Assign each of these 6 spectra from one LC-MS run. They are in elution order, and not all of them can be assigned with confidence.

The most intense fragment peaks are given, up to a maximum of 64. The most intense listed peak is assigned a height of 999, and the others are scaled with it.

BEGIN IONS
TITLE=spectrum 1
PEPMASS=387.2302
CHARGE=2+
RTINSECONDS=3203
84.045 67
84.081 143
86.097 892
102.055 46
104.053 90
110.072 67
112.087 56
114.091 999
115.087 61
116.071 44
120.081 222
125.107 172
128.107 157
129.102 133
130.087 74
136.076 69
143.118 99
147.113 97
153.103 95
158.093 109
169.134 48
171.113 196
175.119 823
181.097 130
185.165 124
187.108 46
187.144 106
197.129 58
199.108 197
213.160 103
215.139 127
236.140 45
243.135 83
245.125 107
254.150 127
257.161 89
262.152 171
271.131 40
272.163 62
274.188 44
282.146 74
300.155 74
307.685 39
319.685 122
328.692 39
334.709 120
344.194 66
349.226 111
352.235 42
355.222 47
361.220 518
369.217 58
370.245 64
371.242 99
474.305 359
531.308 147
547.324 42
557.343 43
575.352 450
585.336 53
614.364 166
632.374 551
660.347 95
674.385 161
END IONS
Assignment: [+42.0106]-VGTIVSR (confidence 0.85)
Modified residues: acetylation on the N-terminus; Precursor error: +2.0 ppm; Bonds covered: 6 of 6; Order not shown by the fragments: none
Fragment matches: 86.097 [L/I immonium], 112.087 [R-NH3 immonium], 114.091 [a1], 158.093 [y1-NH3], 171.113 [a2], 175.119 [y1], 181.097 [b2-H2O], 185.165 [int IV-CO], 187.108 [int VS], 187.144 [int TI-CO], 197.129 [int TI-H2O], 199.108 [b2], 213.160 [int IV], 215.139 [int TI], 245.125 [y2-NH3], 262.152 [y2], 272.163 [a3], 282.146 [b3-H2O], 300.155 [b3], 307.685 [y6-H2O²⁺], 344.194 [y3-NH3], 361.220 [y3], 474.305 [y4], 557.343 [y5-H2O], 575.352 [y5], 614.364 [y6-H2O], 632.374 [y6]

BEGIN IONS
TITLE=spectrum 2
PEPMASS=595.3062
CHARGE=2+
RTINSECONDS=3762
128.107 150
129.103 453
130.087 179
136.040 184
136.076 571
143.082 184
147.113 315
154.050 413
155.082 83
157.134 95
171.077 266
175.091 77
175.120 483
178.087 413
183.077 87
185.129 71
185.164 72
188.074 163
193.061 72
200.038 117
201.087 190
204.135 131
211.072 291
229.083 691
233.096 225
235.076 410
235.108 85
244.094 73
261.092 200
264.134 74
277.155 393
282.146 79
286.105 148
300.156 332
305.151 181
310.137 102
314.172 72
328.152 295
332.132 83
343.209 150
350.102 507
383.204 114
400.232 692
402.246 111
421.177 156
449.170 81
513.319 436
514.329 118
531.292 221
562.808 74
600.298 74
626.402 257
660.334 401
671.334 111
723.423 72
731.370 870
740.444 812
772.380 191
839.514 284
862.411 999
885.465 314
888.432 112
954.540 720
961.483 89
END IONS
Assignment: SM[+15.9949]DVNLLGPAR picked at isotope +1 (confidence 0.99)
Modified residues: oxidation on M2; Bonds covered: 8 of 10; Order not shown by the fragments: S1-M2, P9-A10
Fragment matches: 171.077 [b2-CH4SO], 175.120 [y1], 235.076 [b2], 286.105 [b3-CH4SO], 343.209 [y3], 350.102 [b3], 383.204 [y4-NH3], 400.232 [y4], 421.177 [a4], 449.170 [b4], 513.319 [y5], 562.808 [p-CH4SO²⁺], 626.402 [y6], 723.423 [y7-NH3], 740.444 [y7], 839.514 [y8], 954.540 [y9]

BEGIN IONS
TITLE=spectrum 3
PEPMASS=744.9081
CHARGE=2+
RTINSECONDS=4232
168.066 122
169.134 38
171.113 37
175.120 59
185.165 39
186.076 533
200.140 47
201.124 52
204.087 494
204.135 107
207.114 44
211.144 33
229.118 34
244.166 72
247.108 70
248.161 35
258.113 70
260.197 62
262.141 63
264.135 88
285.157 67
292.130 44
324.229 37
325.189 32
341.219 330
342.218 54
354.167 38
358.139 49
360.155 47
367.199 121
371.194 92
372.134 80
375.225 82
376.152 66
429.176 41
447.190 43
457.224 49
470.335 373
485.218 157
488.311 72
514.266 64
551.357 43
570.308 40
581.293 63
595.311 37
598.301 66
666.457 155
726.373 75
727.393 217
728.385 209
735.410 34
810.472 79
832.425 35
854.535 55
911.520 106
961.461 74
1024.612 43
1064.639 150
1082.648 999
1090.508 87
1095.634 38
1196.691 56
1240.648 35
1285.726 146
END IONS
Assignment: QYTALTGTTPLPPK picked at isotope +1 (confidence 0.98)
Modified residues: none; Bonds covered: 8 of 13; Order not shown by the fragments: Q1-Y2, G7-T9, P10-L11, P13-K14
Fragment matches: 244.166 [y2], 264.135 [a2], 292.130 [b2], 341.219 [y3], 376.152 [b3-NH3], 447.190 [b4-NH3], 551.357 [y5], 735.410 [p-H2O²⁺], 810.472 [y8], 911.520 [y9], 1024.612 [y10], 1095.634 [y11], 1196.691 [y12]

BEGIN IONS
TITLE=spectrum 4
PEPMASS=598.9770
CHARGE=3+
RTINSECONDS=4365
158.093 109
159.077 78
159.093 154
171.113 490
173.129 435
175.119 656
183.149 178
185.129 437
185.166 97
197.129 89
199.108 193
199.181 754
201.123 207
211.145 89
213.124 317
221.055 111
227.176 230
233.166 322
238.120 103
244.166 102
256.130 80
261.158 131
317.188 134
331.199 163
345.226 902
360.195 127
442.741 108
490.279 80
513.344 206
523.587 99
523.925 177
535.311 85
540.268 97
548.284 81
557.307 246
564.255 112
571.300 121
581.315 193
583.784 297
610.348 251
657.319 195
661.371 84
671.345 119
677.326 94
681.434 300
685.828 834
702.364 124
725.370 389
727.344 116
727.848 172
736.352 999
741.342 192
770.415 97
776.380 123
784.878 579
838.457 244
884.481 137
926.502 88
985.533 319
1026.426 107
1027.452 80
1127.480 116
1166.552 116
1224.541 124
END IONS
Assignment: ILPTGFSDH[+57.0215]VNPDGIR (confidence 0.65) / ILPTGFSD[+57.0215]HVNPDGIR (confidence 0.10)
Fragment matches, assuming the first: 158.093 [y1-NH3], 159.077 [int TG], 171.113 [int GI], 175.119 [y1], 183.149 [int LP-CO], 199.108 [int PT], 199.181 [a2], 211.145 [int LP], 227.176 [b2], 238.120 [int PTG-H2O], 256.130 [int PTG], 345.226 [y3], 523.587 [y14³⁺], 523.925 [y14³⁺+i], 540.268 [y9²⁺], 557.307 [y5], 583.784 [y10²⁺], 657.319 [y11²⁺], 671.345 [y6], 685.828 [y12²⁺], 727.344 [y13-H2O²⁺], 727.848 [y13-H2O²⁺+i], 736.352 [y13²⁺], 770.415 [y7], 784.878 [y14²⁺], 1166.552 [y10]

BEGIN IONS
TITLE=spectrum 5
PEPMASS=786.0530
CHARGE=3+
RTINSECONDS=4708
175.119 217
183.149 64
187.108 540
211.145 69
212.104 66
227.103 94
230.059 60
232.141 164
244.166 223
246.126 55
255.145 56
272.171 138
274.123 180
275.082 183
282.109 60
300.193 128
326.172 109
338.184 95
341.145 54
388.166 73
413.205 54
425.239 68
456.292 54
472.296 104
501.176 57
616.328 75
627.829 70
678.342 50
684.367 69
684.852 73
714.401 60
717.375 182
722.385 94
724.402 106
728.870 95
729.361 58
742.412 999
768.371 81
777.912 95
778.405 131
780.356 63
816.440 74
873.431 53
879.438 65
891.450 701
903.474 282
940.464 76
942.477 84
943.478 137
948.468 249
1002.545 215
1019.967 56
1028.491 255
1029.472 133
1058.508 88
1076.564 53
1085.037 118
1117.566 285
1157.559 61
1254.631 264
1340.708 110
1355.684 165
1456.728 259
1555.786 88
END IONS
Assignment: SVIC[+57.0215]NPEVTTHDVSVTC[+57.0215]ALPR picked at isotope +1 (confidence 0.99)
Modified residues: carbamidomethylation on C4 and carbamidomethylation on C17; Bonds covered: 17 of 20; Order not shown by the fragments: S1-V2, P6-E7, A18-L19
Fragment matches: 175.119 [y1], 183.149 [int LP-CO], 187.108 [b2], 211.145 [int LP], 212.104 [int NP], 227.103 [int PE], 246.126 [int IC[+57.0215]-CO], 255.145 [y2-NH3], 272.171 [y2], 274.123 [int IC[+57.0215]], 275.082 [int C[+57.0215]N], 300.193 [b3], 326.172 [int PEV], 341.145 [int NPE], 388.166 [int IC[+57.0215]N], 456.292 [y4], 501.176 [int C[+57.0215]NPE], 616.328 [y5], 627.829 [y11²⁺], 678.342 [y12²⁺], 717.375 [y6], 728.870 [y13²⁺], 778.405 [y14²⁺], 816.440 [y7], 891.450 [y16²⁺], 903.474 [y8], 948.468 [y17²⁺], 1002.545 [y9], 1019.967 [y18-NH3²⁺], 1028.491 [y18²⁺], 1085.037 [y19²⁺], 1117.566 [y10], 1254.631 [y11], 1355.684 [y12], 1456.728 [y13], 1555.786 [y14]

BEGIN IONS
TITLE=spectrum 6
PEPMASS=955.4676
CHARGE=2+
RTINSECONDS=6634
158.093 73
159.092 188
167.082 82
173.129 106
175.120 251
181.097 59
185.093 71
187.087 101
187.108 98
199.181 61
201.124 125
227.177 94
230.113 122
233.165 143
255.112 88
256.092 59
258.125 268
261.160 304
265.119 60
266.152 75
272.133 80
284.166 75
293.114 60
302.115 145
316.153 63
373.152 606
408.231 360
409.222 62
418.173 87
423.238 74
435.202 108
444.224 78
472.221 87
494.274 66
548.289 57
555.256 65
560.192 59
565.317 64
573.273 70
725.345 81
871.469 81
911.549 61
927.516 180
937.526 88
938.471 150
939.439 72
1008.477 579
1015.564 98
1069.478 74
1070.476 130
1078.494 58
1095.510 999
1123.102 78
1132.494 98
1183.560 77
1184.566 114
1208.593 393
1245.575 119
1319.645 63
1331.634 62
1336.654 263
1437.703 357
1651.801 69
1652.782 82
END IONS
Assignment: AWDVTQISPWC[+57.0215]AAFTR picked at isotope +1 (confidence 0.90)
Modified residues: carbamidomethylation on C11; Bonds covered: 12 of 15; Order not shown by the fragments: A1-W2, P9-W10, F14-T15
Fragment matches: 158.093 [y1-NH3], 159.092 [W immonium], 167.082 [int SP-H2O], 173.129 [int VT-CO], 175.120 [y1], 185.093 [int SP], 201.124 [int VT], 230.113 [int TQ], 258.125 [b2], 302.115 [int WD], 316.153 [int DVT], 373.152 [b3], 423.238 [y3], 444.224 [a4], 472.221 [b4], 494.274 [y4], 548.289 [y5-NH3], 555.256 [b5-H2O], 565.317 [y5], 573.273 [b5], 725.345 [y6], 1008.477 [y8], 1095.510 [y9], 1208.593 [y10], 1336.654 [y11], 1437.703 [y12], 1651.801 [y14]

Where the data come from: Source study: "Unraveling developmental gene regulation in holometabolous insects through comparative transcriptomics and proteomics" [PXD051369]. Organism: Bombyx mori. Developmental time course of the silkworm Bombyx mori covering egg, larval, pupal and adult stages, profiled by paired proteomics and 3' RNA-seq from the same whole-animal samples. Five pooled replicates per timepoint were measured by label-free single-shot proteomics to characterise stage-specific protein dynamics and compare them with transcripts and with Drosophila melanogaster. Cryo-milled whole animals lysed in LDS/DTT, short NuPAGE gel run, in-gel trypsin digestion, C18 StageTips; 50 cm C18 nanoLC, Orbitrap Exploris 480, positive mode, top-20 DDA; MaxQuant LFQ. The sample: material: whole animal; time: pupa, day 3 post-pupation; stage: pupa. Proteolysis: trypsin. Note that the data were acquired on Orbitrap Exploris 480 with HCD fragmentation.